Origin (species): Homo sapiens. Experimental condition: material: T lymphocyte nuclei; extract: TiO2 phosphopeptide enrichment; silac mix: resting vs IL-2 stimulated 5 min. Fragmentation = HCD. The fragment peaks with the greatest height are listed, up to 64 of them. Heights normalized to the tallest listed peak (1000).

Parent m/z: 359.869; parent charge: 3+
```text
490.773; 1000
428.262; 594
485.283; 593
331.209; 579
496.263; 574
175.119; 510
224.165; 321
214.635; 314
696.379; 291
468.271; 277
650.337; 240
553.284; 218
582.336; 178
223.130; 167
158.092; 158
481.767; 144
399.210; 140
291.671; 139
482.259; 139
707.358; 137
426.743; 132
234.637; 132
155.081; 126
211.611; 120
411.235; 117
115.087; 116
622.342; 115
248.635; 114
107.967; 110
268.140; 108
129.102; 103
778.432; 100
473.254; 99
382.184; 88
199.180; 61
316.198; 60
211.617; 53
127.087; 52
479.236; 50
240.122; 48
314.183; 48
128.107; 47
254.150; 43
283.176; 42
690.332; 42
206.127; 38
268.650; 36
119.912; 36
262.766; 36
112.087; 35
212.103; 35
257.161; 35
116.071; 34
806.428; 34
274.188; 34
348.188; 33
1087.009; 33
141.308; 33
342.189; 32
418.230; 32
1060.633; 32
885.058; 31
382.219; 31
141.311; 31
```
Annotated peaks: 175.12 is y1 +R, 274.19 is y2 +V, 331.21 is y3 +G, 428.26 is y4 +P, 214.64 is y4(2+), 485.28 is y5 +G, 582.34 is y6 +P, 291.67 is y6(2+), 696.38 is y8 +GG, 426.74 is y9(2+) +R, 490.77 is y10(2+) +Q, 382.22 is b3 +PQR, 496.26 is b5 +GG, 248.64 is b5(2+), 650.34 is b7 +PG, 158.09 is y1-NH3, 257.16 is y2-NH3, 314.18 is y3-NH3, 411.24 is y4-NH3, 418.23 is y9-NH3(2+), 482.26 is y10-NH3(2+), 211.61 is b4-NH3(2+), 479.24 is b5-NH3, 240.12 is b5-NH3(2+), 468.27 is a5, 622.34 is a7, 127.09 is internal-GP-CO, 155.08 is internal-GP, 212.10 is internal-GGP, 254.15 is internal-PGV, 342.19 is internal-QRG, 399.21 is internal-QRGG, 112.09 is imm R-NH3
Best hit: PQRGGPGPGVR
How sure: 0.99
Mods: none | Elemental formula: C45H76N18O13 | Intensity explained: 73% | Bonds covered: 9 of 10 | Taxon: Homo sapiens | Residues the ladder does not order: none